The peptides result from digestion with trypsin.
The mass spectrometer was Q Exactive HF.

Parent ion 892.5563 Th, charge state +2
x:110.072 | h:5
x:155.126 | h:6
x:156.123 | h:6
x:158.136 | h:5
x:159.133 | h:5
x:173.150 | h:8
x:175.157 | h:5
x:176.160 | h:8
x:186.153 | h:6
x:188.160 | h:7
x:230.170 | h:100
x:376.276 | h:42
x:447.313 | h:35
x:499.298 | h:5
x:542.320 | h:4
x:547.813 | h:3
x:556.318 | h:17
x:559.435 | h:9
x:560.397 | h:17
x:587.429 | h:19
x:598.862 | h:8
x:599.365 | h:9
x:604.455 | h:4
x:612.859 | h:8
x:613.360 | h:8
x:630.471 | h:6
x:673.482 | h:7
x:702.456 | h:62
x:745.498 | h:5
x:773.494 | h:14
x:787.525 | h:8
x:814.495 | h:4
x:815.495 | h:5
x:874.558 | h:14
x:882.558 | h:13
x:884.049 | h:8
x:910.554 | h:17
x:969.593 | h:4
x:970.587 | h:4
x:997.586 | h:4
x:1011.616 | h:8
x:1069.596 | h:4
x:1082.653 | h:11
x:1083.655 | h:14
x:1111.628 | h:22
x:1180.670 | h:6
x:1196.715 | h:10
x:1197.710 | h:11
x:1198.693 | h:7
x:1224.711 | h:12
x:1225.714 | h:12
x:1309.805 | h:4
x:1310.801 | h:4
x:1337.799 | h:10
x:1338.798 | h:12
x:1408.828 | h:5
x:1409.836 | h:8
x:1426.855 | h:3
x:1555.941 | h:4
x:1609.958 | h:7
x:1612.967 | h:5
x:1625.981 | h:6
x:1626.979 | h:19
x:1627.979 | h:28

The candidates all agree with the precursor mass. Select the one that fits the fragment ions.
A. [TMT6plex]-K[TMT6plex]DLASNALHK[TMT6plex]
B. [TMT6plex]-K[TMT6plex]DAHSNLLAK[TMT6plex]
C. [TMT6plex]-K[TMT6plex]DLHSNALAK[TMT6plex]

B, which is [TMT6plex]-K[TMT6plex]DAHSNLLAK[TMT6plex].

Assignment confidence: almost certain, 99%
Fragment assignments:
tag ion: 230.170
b(2): 702.456
y(1): 376.276
y(2): 447.313
b(6): 1111.628
b(1): 587.429
b(6)++: 556.318
b(4): 910.554
y(3): 560.397
y(8) isotope: 1083.655
y(6): 874.558
b(3): 773.494
a(4): 882.558
b(7) isotope: 1225.714
b(7): 1224.711
b(8) isotope: 1338.798
y(8): 1082.653
a(7) isotope: 1197.710
a(7): 1196.715
b(8): 1337.799
a(1): 559.435
b(9) isotope: 1409.836
y(5): 787.525
b(7)++ isotope: 613.360
y(7): 1011.616
b(7)++: 612.859
parent-NH3++: 884.049
y(4): 673.482
imm(H): 110.072
a(3): 745.498
b(9): 1408.828
b(5)++: 499.298
b(5): 997.586
a(8) isotope: 1310.801
a(8): 1309.805
a(5): 969.593